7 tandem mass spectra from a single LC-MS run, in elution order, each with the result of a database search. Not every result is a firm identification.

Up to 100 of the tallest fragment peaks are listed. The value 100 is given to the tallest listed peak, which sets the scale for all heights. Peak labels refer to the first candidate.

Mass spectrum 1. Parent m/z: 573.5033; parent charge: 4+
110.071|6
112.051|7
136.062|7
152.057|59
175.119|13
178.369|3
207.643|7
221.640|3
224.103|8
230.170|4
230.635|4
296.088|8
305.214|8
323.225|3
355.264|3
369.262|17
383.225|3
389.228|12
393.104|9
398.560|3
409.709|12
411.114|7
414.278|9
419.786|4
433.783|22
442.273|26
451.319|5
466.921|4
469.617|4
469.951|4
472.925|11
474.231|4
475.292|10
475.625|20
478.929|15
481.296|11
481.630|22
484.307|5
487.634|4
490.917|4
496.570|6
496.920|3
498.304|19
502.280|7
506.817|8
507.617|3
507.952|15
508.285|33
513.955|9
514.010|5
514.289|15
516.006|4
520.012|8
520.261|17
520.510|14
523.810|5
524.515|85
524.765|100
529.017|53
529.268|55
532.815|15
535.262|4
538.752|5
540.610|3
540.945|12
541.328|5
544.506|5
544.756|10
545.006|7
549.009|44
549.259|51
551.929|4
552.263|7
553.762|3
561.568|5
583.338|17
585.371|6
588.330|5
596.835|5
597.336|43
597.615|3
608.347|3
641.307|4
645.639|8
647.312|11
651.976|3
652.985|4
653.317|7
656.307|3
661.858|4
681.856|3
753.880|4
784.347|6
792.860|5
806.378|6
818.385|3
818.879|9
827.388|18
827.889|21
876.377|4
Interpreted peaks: 175.119 (y1), 230.635 (y3++), 409.709 (y6++), 474.231 (y7++), 538.752 (y8++), 442.273 (b1), 221.640 (b1++), 876.377 (y13-H3PO4++), 608.347 (b3-H3PO4), 414.278 (a1), 549.009 (precursor-H3PO4++++), 110.071 (immonium H), 305.214 (intact tag), 549.259 (precursor-H3PO4++++ isotope)
Peptide: [+304.2071]-HPS[+79.9663]WRS[+79.9663]EETQERER
Match probability: 98%
Modifications: a TMTpro tag on the N-terminus, phosphorylation on S3 and phosphorylation on S6
Theoretical neutral mass: 2289.9854 Da
Explained intensity: 16%
Protein match: Eukaryotic translation initiation factor 4B (Eif4b, Q8BGD9)

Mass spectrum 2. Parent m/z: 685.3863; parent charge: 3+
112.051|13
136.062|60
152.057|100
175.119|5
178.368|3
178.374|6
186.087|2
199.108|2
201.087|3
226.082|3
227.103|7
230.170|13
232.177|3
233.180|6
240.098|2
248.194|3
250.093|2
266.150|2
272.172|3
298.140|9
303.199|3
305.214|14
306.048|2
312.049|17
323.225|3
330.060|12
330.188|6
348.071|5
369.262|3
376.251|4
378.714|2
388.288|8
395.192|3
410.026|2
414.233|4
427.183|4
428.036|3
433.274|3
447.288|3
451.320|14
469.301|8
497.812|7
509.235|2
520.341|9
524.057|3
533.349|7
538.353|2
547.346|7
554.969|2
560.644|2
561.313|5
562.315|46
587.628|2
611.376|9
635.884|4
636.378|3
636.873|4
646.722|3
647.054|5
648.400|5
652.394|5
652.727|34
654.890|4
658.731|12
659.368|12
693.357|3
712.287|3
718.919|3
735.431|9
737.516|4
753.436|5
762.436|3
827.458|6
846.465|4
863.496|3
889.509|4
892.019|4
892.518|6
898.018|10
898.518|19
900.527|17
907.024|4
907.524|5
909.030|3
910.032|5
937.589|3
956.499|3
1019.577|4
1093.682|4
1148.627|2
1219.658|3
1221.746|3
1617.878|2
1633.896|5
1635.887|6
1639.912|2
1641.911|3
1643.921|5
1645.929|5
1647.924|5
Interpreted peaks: 451.320 (y1), 737.516 (b1), 369.262 (b1++), 937.589 (b3), 469.301 (b3++), 497.812 (b4++), 1093.682 (b5), 547.346 (b5++), 1221.746 (b6), 611.376 (b6++), 654.890 (b7++), 718.919 (b8++), 520.341 (y2-H3PO4), 648.400 (y3-H3PO4), 735.431 (y4-H3PO4), 863.496 (y5-H3PO4), 1019.577 (y7-H3PO4), 1148.627 (y8-H3PO4), 1219.658 (y9-H3PO4), 753.436 (b9-H3PO4++), 652.727 (precursor-H3PO4+++), 305.214 (intact tag)
Peptide: [+304.2071]-K[+304.2071]AEGVQSQS[+79.9663]K[+304.2071]
Match probability: 98%
Modifications: a TMTpro tag on the N-terminus, a TMTpro tag on K1, phosphorylation on S9 and a TMTpro tag on K10
Theoretical neutral mass: 2053.1391 Da
Explained intensity: 21%
Protein match: Ribosome-binding protein 1 (Rrbp1, Q99PL5)

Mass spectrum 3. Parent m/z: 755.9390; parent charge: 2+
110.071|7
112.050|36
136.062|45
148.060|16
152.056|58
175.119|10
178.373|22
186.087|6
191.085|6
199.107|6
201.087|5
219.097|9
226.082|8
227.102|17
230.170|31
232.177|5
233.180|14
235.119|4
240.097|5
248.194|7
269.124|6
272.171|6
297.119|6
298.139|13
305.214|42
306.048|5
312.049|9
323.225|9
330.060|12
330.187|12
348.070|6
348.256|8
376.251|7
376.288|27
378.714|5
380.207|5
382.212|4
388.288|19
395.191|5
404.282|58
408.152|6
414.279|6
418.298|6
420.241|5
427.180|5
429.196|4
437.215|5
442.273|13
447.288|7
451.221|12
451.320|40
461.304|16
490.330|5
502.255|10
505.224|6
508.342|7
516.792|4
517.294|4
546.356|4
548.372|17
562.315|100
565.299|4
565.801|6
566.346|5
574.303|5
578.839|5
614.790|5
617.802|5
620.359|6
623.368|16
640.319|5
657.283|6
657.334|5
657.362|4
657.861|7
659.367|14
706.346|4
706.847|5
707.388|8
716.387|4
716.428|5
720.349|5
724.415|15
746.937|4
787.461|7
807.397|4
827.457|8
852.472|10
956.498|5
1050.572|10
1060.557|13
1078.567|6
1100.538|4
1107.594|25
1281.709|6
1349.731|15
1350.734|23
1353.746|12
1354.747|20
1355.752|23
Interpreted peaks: 451.320 (y1), 566.346 (y2), 623.368 (y3), 724.415 (y4), 852.472 (y6), 1050.572 (y8), 1107.594 (y9), 404.282 (b1), 461.304 (b2), 716.428 (b5), 787.461 (b6), 1060.557 (b9), 707.388 (y4-NH3), 376.288 (a1), 746.937 (precursor-H2O++), 305.214 (intact tag)
Peptide: [+304.2071]-VGPTGATGDK[+304.2071]
Match probability: 99%
Modifications: a TMTpro tag on the N-terminus and a TMTpro tag on K10
Theoretical neutral mass: 1509.8648 Da
Explained intensity: 25%
Protein match: Collagen alpha-2(V) chain (Col5a2, Q3U962)

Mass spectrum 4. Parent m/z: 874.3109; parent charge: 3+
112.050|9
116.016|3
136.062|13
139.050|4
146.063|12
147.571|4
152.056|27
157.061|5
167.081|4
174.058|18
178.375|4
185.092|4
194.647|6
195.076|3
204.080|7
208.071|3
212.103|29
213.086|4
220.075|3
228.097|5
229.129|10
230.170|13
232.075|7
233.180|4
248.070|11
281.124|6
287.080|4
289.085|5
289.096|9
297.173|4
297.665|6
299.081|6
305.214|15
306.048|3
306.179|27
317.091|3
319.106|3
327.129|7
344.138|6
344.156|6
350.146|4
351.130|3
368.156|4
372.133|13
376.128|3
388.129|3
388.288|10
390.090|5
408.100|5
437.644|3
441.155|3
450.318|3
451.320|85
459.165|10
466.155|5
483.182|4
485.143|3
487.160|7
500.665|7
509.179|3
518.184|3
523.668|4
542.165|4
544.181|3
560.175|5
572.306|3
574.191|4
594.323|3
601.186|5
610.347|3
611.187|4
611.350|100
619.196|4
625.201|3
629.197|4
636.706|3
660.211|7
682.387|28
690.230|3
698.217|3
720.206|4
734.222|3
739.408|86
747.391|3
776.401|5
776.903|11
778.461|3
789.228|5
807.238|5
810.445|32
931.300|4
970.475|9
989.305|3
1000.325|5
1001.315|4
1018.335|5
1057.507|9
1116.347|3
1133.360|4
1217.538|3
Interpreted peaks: 451.320 (y1), 611.350 (y2), 306.179 (y2++), 682.387 (y3), 739.408 (y4), 810.445 (y5), 970.475 (y6), 1057.507 (y7), 1217.538 (y8), 174.058 (b1), 289.085 (b2), 660.211 (b5), 594.323 (y2-NH3), 297.665 (y2-NH3++), 146.063 (a1), 185.092 (DP-CO internal), 204.080 (C[+57.0215]A-CO internal), 212.103 (PN internal), 213.086 (DP internal), 220.075 (C[+57.0215]S-CO internal), 232.075 (C[+57.0215]A internal), 248.070 (C[+57.0215]S internal), 289.096 (C[+57.0215]AG internal), 319.106 (SC[+57.0215]A internal), 327.129 (DPN internal), 372.133 (PNC[+57.0215] internal), 376.128 (SC[+57.0215]AG internal), 390.090 (C[+57.0215]SC[+57.0215]-H2O internal), 408.100 (C[+57.0215]SC[+57.0215] internal), 459.165 (PNC[+57.0215]S internal), 487.160 (DPNC[+57.0215] internal), 619.196 (PNC[+57.0215]SC[+57.0215] internal), 690.230 (PNC[+57.0215]SC[+57.0215]A internal), 305.214 (intact tag)
Peptide: [+42.0106]-MDPNC[+57.0215]SC[+57.0215]ASDGS[+79.9663]C[+57.0215]SC[+57.0215]AGAC[+57.0215]K[+304.2071]
Match probability: 50%
Competing matches: [+42.0106]-MDPNC[+57.0215]SC[+57.0215]AS[+79.9663]DGSC[+57.0215]SC[+57.0215]AGAC[+57.0215]K[+304.2071], 25%; [+42.0106]-MDPNC[+57.0215]S[+79.9663]C[+57.0215]ASDGSC[+57.0215]SC[+57.0215]AGAC[+57.0215]K[+304.2071], 20%
Protein match: Metallothionein-2 (Mt2, P02798)

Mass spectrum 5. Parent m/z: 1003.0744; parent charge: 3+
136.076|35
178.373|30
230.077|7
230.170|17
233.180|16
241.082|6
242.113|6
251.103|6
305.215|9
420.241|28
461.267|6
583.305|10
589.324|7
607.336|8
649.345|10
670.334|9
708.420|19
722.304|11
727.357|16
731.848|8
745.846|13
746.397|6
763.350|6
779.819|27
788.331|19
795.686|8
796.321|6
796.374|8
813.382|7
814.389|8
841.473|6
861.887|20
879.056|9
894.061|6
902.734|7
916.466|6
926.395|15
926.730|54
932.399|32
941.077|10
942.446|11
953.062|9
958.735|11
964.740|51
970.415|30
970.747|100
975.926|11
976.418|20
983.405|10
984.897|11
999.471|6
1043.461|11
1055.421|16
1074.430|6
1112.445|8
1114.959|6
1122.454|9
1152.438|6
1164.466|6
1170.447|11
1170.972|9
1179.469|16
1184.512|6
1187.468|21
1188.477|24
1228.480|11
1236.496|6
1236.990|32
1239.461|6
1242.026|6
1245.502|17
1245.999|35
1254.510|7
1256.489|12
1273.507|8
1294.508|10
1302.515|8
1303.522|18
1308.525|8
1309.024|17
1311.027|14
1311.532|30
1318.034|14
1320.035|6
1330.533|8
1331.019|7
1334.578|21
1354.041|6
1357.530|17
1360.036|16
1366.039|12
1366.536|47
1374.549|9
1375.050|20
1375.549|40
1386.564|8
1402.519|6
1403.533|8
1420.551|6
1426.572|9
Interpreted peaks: 796.321 (y6), 1187.468 (y10), 420.241 (b1), 583.305 (b2), 670.334 (b3), 727.357 (b4), 814.389 (b5), 942.446 (b6), 999.471 (b7), 1334.578 (b10), 745.846 (b11++), 1184.512 (b18++), 1242.026 (b19++), 230.077 (y2-H2O), 1055.421 (y8-H2O), 1112.445 (y9-H2O), 1170.447 (y10-NH3), 1256.489 (y11-H3PO4), 788.331 (y13-H3PO4++), 1245.502 (y22-H3PO4++), 796.374 (b5-H2O), 861.887 (b13-H3PO4++), 975.926 (b16-H3PO4++), 970.415 (precursor-H3PO4+++), 136.076 (immonium Y), 305.215 (intact tag), 970.747 (precursor-H3PO4+++ isotope), 1188.477 (y10 isotope), 1245.999 (y22-H3PO4++ isotope)
Peptide: [+304.2071]-DYSGSQGGYDRYS[+79.9663]GGNYRDNYDN
Match probability: 99%
Modifications: a TMTpro tag on the N-terminus and phosphorylation on S13
Theoretical neutral mass: 3006.2014 Da
Explained intensity: 36%
Protein match: RNA-binding protein 3 (Rbm3, O89086)

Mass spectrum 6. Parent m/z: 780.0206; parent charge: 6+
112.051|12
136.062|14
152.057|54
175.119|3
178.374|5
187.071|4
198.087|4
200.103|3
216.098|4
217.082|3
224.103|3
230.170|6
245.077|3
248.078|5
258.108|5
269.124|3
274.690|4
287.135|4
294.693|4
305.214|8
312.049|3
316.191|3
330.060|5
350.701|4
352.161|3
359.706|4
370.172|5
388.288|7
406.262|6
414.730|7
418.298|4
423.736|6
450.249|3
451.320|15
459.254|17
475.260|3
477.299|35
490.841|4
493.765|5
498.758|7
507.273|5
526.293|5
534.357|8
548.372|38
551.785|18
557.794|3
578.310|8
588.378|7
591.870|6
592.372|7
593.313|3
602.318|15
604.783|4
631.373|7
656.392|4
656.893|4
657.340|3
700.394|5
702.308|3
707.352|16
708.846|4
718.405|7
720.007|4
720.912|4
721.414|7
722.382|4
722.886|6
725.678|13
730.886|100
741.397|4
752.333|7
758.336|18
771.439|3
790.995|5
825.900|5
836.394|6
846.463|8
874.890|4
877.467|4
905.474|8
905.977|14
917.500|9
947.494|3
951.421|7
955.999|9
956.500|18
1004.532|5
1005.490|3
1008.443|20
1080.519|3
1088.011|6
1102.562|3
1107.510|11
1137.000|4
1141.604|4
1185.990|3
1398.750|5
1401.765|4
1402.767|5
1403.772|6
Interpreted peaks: 451.320 (y1), 588.378 (y2), 294.693 (y2++), 1102.562 (y6), 551.785 (y6++), 874.890 (y12++), 1185.990 (y18++), 790.995 (y18+++), 406.262 (b1), 477.299 (b2), 631.373 (b4), 718.405 (b5), 846.463 (b6), 917.500 (b7), 1004.532 (b8), 350.701 (y3-NH3++), 414.730 (y4-NH3++), 708.846 (y10-H3PO4++), 825.900 (y12-H3PO4++), 1137.000 (y18-H3PO4++), 700.394 (b5-H2O), 198.087 (AGS-H2O internal), 200.103 (AAG internal), 216.098 (AGS internal), 258.108 (GEA internal), 269.124 (SQA-H2O internal), 287.135 (SQA internal), 370.172 (PGSQ internal), 305.214 (intact tag)
Peptide: [+304.2071]-TAPGSQASQAQLGEAAGSASETPAGTES[+79.9663]PHSSAS[+79.9663]PC[+57.0215]QEHK[+304.2071]
Match probability: 35%
Competing matches: [+304.2071]-TAPGSQASQAQLGEAAGSASETPAGTES[+79.9663]PHSS[+79.9663]ASPC[+57.0215]QEHK[+304.2071], 20%; [+304.2071]-TAPGSQASQAQLGEAAGSASETPAGTES[+79.9663]PHS[+79.9663]SASPC[+57.0215]QEHK[+304.2071], 15%; [+304.2071]-TAPGSQASQAQLGEAAGSASETPAGT[+79.9663]ESPHSSAS[+79.9663]PC[+57.0215]QEHK[+304.2071], 5%

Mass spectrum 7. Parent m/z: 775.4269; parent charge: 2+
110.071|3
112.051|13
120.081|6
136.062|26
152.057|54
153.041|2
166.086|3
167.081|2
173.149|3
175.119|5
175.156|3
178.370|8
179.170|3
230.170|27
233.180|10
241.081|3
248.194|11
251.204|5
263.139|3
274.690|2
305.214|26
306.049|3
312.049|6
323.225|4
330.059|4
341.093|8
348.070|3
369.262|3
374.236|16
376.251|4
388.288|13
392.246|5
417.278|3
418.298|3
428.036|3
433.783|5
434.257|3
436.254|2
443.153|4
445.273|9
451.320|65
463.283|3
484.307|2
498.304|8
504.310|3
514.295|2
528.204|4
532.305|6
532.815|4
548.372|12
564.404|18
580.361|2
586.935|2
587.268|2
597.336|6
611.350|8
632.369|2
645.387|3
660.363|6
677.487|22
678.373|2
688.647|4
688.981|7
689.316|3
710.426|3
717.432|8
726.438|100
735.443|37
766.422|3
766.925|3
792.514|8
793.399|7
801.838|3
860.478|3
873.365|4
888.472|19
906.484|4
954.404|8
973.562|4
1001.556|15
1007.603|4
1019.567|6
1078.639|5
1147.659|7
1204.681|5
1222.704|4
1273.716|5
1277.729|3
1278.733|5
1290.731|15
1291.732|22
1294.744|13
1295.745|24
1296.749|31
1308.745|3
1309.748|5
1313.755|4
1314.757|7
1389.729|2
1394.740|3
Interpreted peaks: 451.320 (y1), 564.404 (y2), 677.487 (y3), 792.514 (y4), 1007.603 (y6), 504.310 (y6++), 1078.639 (y7), 873.365 (b5), 445.273 (b2-H3PO4), 532.305 (b3-H3PO4), 660.363 (b4-H3PO4), 888.472 (b6-H3PO4), 1001.556 (b7-H3PO4), 726.438 (precursor-H3PO4++), 766.422 (precursor-H2O++), 305.214 (intact tag), 766.925 (precursor-H2O++ isotope)
Peptide: [+304.2071]-S[+79.9663]ASQDLIK[+304.2071]
Match probability: 90%
Competing matches: [+304.2071]-SAS[+79.9663]QDLIK[+304.2071], 10%
Modifications: a TMTpro tag on the N-terminus, phosphorylation on S1 and a TMTpro tag on K8
Theoretical neutral mass: 1548.8410 Da
Explained intensity: 34%
Protein match: LIM and calponin homology domains-containing protein 1 (Limch1, Q3UH68)

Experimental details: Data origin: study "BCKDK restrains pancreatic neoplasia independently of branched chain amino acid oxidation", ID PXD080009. The analysed material came from Mus musculus. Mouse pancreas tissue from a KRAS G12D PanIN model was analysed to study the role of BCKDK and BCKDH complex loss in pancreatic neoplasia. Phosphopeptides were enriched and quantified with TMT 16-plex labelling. Sample details: material: pancreas tissue; extract: phosphopeptide enrichment (Fe-NTA). Proteolysis: trypsin. The spectra come from Orbitrap Fusion Lumos, and fragmentation was by HCD.